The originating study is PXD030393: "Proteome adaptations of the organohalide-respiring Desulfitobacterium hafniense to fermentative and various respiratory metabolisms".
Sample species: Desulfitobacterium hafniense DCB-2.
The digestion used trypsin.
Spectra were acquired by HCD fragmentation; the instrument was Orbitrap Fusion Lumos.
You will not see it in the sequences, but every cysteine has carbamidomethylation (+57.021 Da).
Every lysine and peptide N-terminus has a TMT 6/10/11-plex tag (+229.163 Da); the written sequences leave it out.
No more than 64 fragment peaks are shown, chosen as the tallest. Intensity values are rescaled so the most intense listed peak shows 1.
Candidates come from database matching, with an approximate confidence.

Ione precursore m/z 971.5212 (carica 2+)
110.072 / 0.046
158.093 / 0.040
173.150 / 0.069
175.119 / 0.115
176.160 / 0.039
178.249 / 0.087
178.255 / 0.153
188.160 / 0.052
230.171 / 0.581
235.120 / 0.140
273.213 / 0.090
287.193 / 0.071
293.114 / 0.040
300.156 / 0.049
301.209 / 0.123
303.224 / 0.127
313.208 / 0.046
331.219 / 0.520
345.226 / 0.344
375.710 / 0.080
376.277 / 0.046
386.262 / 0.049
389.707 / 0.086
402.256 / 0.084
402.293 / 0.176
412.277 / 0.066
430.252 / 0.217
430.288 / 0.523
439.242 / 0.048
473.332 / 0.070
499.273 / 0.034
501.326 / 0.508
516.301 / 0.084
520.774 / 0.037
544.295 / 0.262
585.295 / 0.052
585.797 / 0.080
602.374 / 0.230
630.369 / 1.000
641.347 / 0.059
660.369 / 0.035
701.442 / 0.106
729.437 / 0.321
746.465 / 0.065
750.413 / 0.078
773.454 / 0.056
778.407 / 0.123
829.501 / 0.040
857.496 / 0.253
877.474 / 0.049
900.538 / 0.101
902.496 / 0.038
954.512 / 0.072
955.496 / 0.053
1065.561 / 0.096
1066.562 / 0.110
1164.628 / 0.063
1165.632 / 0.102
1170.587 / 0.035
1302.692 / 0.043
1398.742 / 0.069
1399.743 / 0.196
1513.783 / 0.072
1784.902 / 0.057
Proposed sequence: AENPHVYELLSDLGR 0.99
Molecular formula: C83[13C]4H137N22[15N]O27
Monoisotopic mass: 1941.0159 Da
Error: +6.2 ppm
Bond coverage: 11 of 14
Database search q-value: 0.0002
Protein: Aminotransferase class I and II (Dhaf_2948, B8FYP8)
Protein positions: 14-28
Taxon: Desulfitobacterium hafniense
Observed mass: 1941.028 Da
Fragment matches:
  110.072 immonium H
  158.093 y1-NH3
  175.119 y1
  230.171 whole tag
  273.213 a1
  301.209 b1
  345.226 y3
  402.256 a2
  430.252 b2
  516.301 a3
  520.774 b7++
  544.295 b3
  585.295 b8++
  641.347 b4
  660.369 y6
  750.413 a5
  773.454 y7
  778.407 b5
  877.474 b6
  902.496 y8
  1065.561 y9
  1066.562 y9 M+1
  1164.628 y10
  1398.742 y12